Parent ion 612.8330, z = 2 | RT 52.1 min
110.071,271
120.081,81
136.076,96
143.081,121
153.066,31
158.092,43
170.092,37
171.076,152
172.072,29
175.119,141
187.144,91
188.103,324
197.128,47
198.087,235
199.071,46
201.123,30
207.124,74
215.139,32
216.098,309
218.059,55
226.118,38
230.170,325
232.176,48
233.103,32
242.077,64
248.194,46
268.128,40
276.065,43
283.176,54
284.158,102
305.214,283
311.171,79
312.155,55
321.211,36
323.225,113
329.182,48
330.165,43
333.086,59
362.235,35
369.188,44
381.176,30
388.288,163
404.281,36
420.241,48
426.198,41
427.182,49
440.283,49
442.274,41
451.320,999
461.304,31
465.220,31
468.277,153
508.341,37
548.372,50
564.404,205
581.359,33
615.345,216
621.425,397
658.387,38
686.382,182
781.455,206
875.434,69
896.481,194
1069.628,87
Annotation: 187.144 = TL-CO internal, 188.103 = a2, 197.128 = TL-H2O internal, 198.087 = b2-H2O, 199.071 = b2-NH3, 215.139 = TL internal, 216.098 = b2, 218.059 = C(cam)G internal, 276.065 = DC(cam) internal, 305.214 = cleaved tag, 311.171 = b3-H2O, 312.155 = b3-NH3, 329.182 = b3, 330.165 = TLD internal, 333.086 = DC(cam)G internal, 426.198 = b4-H2O, 427.182 = b4-NH3, 451.320 = y1, 564.404 = y2, 621.425 = y3, 781.455 = y4, 896.481 = y5
Potential peptides: {"NTLDC(cam)GLK(tmtpro)": 0.99}
Formula: C45[13C]7H90N12[15N]2O17S
Mass error: +0.8 ppm
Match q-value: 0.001
Protein match: Tricarboxylate transport protein, mitochondrial (Slc25a1, Q8JZU2)
Location: 258-265
Precursor neutral mass: 1223.651 Da
Order taken from the database: N1-T2

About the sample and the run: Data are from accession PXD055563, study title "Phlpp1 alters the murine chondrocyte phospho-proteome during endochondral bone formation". Organism: Mus musculus. Experimental condition: material: chondrocytes; extract: total protein (unenriched); fraction: 06. Digest: trypsin. Acquired on Orbitrap Fusion Lumos.